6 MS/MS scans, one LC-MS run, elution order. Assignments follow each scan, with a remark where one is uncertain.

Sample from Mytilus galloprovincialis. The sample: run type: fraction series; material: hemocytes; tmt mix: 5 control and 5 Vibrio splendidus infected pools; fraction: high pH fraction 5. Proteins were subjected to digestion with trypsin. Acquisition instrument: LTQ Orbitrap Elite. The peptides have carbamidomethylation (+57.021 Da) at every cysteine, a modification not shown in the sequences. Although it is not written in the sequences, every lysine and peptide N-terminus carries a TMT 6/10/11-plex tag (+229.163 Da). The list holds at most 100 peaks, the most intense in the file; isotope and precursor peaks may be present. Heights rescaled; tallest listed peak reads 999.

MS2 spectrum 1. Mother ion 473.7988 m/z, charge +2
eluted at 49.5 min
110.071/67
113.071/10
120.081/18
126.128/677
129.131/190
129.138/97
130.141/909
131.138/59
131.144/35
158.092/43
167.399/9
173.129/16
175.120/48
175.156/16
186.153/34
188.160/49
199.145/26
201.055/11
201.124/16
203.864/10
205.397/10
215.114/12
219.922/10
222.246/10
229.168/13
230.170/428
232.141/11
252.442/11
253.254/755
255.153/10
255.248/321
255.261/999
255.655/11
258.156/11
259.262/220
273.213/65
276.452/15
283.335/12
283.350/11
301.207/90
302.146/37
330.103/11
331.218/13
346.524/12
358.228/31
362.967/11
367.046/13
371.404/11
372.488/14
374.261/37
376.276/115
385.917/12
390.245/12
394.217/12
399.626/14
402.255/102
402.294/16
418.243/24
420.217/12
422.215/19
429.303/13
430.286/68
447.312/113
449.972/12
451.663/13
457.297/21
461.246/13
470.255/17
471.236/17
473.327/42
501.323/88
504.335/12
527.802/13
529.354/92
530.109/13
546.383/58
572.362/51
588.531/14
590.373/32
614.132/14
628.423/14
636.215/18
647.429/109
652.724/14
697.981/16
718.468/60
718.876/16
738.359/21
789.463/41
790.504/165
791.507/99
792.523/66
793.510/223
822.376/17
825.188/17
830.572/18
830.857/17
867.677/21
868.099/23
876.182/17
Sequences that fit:
* TVVVSGR | likely, 70%
Peak labels:
130.141 reporter
126.128 reporter
230.170 whole tag
129.131 reporter
129.138 reporter
529.354 b3
430.286 b2
131.138 reporter
175.120 y1
158.092 y1-NH3
302.146 y3-NH3
131.144 reporter
418.243 y4
402.294 a2
628.423 b4
331.218 b1
215.114 y2-NH3
232.141 y2

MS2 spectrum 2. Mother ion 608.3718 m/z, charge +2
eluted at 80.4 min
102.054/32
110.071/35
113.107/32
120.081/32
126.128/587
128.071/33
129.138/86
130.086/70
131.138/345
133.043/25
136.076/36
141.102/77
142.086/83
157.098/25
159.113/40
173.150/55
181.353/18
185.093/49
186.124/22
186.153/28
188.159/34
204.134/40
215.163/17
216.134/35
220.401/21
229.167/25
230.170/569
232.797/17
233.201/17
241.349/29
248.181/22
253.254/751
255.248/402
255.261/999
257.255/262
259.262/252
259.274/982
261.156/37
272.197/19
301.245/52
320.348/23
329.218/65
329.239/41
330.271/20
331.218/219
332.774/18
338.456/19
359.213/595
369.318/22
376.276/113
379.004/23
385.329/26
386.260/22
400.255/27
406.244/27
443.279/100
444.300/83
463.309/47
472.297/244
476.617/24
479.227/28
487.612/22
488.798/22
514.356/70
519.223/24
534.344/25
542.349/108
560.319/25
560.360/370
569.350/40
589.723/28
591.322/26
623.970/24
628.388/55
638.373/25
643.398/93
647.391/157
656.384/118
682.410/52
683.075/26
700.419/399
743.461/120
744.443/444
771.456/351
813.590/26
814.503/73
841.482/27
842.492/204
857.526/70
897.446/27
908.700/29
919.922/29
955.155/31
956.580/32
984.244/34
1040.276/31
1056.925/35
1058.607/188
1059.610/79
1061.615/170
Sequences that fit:
* ELPSPSK | unlikely, 30%
* EPLSPSK | unlikely, 20%
Peak labels (top candidate):
359.213 b1
126.128 reporter
230.170 whole tag
744.443 y5
560.360 y3
131.138 reporter
472.297 b2
331.218 a1
647.391 y4
656.384 b4
376.276 y1
542.349 y3-H2O
129.138 reporter
444.300 a2
857.526 y6
628.388 a4
463.309 y2
569.350 b3
102.054 imm E
638.373 b4-H2O

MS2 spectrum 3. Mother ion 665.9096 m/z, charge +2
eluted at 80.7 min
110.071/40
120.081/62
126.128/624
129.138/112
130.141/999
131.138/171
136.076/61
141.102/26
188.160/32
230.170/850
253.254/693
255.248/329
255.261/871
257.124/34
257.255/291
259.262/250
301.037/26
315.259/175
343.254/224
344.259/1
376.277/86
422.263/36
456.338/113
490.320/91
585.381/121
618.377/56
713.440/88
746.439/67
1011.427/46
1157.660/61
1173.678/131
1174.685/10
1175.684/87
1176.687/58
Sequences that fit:
* LLEQQNK | probable, 90%
Mass error: +1.8 ppm | Bonds covered: 6 of 6 | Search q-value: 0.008
Peak labels:
130.141 reporter
230.170 whole tag
126.128 reporter
343.254 b1
315.259 a1
131.138 reporter
585.381 b3
456.338 b2
129.138 reporter
490.320 y2
713.440 b4
376.277 y1
746.439 y4
618.377 y3
344.259 b1 M+1

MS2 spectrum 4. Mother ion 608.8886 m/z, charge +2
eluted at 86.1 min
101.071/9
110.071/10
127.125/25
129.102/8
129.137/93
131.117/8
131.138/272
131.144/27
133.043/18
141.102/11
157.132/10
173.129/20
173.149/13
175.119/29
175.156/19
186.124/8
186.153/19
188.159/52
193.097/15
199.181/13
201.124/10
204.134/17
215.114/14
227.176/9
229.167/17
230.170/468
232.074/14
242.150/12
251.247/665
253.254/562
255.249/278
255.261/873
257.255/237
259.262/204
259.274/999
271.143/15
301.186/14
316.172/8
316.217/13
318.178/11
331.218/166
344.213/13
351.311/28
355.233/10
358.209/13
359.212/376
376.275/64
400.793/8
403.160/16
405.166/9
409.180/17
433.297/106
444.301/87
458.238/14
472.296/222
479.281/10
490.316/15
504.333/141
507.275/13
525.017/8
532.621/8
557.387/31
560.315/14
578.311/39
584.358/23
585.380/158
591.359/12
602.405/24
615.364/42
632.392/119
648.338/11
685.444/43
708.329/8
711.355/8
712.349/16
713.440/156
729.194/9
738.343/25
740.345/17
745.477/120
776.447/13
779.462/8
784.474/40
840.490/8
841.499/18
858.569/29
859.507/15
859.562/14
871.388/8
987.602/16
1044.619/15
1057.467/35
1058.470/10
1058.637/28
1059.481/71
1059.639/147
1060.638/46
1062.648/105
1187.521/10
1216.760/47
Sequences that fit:
* EILQAGK | probable, 90%
Mass error: +2.8 ppm | Bonds covered: 6 of 6 | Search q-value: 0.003
Peak labels:
230.170 whole tag
359.212 b1
131.138 reporter
472.296 b2
331.218 a1
585.380 b3
713.440 b4
504.333 y3
745.477 y5
632.392 y4
433.297 y2
129.137 reporter
444.301 a2
376.275 y1
1216.760 prec
685.444 a4
615.364 y4-NH3
784.474 b5
557.387 a3
131.144 reporter
127.125 reporter
841.499 b6
355.233 int ILQ
101.071 imm Q

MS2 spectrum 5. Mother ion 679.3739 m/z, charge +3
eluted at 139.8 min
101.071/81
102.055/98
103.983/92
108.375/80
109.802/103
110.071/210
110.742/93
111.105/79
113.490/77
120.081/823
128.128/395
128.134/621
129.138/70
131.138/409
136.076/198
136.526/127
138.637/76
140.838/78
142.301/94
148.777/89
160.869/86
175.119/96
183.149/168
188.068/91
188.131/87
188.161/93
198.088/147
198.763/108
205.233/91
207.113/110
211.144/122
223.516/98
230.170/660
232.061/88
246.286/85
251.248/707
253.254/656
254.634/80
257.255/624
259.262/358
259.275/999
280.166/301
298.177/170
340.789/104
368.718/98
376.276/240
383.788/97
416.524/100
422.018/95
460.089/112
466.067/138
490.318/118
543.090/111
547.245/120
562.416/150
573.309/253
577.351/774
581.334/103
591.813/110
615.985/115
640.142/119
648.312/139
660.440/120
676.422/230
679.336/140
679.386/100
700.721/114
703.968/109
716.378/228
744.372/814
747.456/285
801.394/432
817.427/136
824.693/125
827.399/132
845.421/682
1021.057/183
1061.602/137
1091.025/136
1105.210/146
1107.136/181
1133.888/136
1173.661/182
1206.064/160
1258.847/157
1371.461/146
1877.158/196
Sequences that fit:
* DIDGNTPLSFAVSNK | confident, 98%
Mass error: +0.3 ppm | Bonds covered: 8 of 14 | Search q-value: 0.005
Peak labels:
120.081 imm F
744.372 b5
577.351 y3
845.421 b6
230.170 whole tag
128.134 reporter
131.138 reporter
128.128 reporter
280.166 int PLS-H2O
747.456 y5
573.309 b3
376.276 y1
676.422 y4
716.378 a5
298.177 int PLS
817.427 a6
490.318 y2
129.138 reporter

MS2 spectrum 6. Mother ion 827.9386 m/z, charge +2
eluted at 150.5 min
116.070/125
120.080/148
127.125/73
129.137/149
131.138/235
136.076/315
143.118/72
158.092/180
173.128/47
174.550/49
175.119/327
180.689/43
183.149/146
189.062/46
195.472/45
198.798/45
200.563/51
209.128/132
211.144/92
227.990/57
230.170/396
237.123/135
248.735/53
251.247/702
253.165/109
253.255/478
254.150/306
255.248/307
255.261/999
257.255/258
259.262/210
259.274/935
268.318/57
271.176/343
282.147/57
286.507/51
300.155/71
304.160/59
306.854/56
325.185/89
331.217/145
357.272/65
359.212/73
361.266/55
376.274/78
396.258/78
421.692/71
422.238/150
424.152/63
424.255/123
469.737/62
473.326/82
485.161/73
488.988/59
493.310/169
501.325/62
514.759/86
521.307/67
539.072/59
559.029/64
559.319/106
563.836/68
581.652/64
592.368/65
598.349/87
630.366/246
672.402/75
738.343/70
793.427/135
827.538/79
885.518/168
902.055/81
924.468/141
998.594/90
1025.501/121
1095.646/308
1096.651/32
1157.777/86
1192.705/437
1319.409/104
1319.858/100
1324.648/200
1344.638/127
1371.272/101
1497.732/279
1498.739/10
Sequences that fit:
* TGIEYMINSIER | probable, 90%
Mass error: +1.7 ppm | Bonds covered: 7 of 11 | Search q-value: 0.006
Peak labels:
230.170 whole tag
175.119 y1
136.076 imm Y
630.366 b4
131.138 reporter
1324.648 y11
158.092 y1-NH3
129.137 reporter
331.217 b1
924.468 b6
793.427 b5
1025.501 y8
473.326 a3
127.125 reporter
501.325 b3
304.160 y2